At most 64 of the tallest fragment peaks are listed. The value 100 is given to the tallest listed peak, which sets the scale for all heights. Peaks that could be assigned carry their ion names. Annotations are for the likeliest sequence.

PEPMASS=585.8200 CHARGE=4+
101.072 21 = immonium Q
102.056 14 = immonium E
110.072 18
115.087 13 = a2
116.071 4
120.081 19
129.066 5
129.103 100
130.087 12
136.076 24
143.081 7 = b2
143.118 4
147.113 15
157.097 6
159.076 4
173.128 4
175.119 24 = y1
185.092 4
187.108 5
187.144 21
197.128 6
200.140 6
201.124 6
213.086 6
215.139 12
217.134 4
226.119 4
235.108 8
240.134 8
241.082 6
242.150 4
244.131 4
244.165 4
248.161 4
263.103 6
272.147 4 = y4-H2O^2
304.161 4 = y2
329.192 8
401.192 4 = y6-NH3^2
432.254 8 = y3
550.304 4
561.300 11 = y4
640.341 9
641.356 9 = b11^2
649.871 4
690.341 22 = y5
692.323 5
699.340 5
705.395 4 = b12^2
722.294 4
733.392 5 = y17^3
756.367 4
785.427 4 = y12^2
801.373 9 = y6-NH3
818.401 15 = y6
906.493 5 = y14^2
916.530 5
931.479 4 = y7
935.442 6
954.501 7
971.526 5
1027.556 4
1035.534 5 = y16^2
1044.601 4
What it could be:
- AAKEEELLRLQQLQEEKER 0.99
Mods: none
Chemical formula: C99H170N30O35
Mass error: +2.7 ppm
Share of listed intensity explained: 32%
Cleavages seen: 12 of 18
Organism: Homo sapiens
Precursor neutral mass: 2339.251 Da
Stretches of unproven order: E6-L7, L8-Q11

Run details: Taxon: Homo sapiens. Sample conditions: material: peripheral blood mononuclear cells; treatment: untreated control; extract: cytoplasmic proteins; method: LC-MS/MS, Q Exactive. Peptides were produced with trypsin as the protease. Precursors were fragmented using HCD.